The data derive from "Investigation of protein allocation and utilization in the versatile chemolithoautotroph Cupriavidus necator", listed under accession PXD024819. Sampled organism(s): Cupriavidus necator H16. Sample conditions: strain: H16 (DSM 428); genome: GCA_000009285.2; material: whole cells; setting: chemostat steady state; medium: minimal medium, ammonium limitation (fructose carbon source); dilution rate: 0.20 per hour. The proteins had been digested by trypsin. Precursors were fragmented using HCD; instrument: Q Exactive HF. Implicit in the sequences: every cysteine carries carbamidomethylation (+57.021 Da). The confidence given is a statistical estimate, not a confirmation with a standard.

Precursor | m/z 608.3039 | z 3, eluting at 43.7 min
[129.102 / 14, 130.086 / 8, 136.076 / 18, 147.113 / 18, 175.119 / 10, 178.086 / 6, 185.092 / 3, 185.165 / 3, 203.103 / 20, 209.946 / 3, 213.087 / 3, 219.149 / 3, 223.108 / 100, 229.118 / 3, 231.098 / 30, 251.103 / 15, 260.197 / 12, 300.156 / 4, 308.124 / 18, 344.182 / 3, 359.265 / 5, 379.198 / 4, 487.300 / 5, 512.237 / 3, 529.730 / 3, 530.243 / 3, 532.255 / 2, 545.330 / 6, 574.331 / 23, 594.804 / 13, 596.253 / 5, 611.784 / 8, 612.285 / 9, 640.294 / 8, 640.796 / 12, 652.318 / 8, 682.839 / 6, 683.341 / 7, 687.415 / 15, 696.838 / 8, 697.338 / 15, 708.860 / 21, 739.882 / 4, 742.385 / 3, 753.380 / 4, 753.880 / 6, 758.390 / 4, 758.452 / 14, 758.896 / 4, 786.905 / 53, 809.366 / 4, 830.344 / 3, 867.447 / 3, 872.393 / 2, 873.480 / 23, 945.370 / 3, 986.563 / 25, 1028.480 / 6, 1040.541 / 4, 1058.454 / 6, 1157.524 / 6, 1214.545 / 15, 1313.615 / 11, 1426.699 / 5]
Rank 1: SYGVIDGREWDADVIK
Match probability: 0.99
Mods: none; Formula: C81H123N21O27; Share of listed intensity explained: 47%; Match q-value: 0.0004; Taxon: Cupriavidus necator; Observed mass: 1821.890 Da
Fragment annotation: 129.102 is y1-H2O, 130.086 is y1-NH3, 136.076 is immonium Y, 147.113 is y1, 223.108 is a2, 229.118 is int. ID, 251.103 is b2, 260.197 is y2, 308.124 is b3, 359.265 is y3, 545.330 is y5, 594.804 is y10++, 652.318 is y11++, 708.860 is y12++, 758.390 is y13++, 758.896 is y13++ isotope, 786.905 is y14++